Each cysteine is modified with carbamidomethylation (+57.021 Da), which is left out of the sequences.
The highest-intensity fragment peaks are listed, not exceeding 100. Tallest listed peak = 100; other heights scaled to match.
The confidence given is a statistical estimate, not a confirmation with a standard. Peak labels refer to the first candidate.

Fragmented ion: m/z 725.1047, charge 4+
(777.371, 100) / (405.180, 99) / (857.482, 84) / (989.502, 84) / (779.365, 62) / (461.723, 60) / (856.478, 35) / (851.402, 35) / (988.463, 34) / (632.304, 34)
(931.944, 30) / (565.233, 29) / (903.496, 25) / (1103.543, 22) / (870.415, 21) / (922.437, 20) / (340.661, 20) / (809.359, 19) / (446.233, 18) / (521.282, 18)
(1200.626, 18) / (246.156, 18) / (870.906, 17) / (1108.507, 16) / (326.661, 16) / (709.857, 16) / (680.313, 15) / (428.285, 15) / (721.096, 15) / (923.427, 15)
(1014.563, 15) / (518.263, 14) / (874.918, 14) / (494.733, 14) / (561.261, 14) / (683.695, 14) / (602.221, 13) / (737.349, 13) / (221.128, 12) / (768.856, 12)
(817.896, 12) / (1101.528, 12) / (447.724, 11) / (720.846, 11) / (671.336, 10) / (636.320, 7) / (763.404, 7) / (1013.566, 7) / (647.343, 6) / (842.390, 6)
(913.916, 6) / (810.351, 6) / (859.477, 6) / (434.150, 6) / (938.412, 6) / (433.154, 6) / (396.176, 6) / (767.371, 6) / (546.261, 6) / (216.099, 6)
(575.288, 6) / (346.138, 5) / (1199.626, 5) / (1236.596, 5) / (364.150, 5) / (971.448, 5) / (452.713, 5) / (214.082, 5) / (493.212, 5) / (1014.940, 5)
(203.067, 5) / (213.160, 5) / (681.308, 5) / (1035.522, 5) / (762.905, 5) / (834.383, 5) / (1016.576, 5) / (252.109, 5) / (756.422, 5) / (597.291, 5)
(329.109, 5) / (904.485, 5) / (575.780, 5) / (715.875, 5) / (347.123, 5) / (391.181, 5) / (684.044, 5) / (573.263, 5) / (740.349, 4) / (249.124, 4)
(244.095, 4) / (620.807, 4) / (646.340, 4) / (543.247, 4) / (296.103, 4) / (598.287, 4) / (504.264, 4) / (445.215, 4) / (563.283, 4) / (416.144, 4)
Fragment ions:
521.282,y4
636.320,y5 +D
737.349,y6 +T
851.402,y7 +N
988.463,y8 +H
494.733,y8^2
1101.528,y9 +L
709.857,y12^2 +FGL
767.371,y13^2 +D
817.896,y14^2 +T
874.918,y15^2 +N
931.944,y16^2 +N
543.247,b4
680.313,b5 +H
340.661,b5^2
809.359,b6 +E
405.180,b6^2
922.437,b7 +L
461.723,b7^2
1035.522,b8 +I
518.263,b8^2
575.288,b9^2 +N
632.304,b10^2 +N
740.349,b12^2 +TD
842.390,b14^2 +FG
504.264,y4-NH3
834.383,y7-NH3
971.448,y8-NH3
923.427,y16-NH3^2
396.176,b6-H2O^2
452.713,b7-H2O^2
720.846,prec-NH3^4
346.138,internal TDF-H2O
364.150,internal TDF
721.096,prec-NH3^4 isotope
Top hit: ERQEHELINNTDFGLLHNTDFAQR (98%)
Error: +1.5 ppm
Backbone bonds with an ion: 16 of 23
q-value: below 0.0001
Precursor neutral mass: 2896.390 Da
Likely interfering peptide: GSSDSWPDTHNPLFADAEAR, charge 3, m/z 724.99; its peaks: y2 246.156, b5 434.150, y4 446.233, y5 561.261, y7 779.365, y9 989.502, y10 1103.543

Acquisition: Derived from Amycolatopsis mediterranei S699. Conditions of this sample: material: cells. The digest was prepared with trypsin. Which instrument? Q Exactive.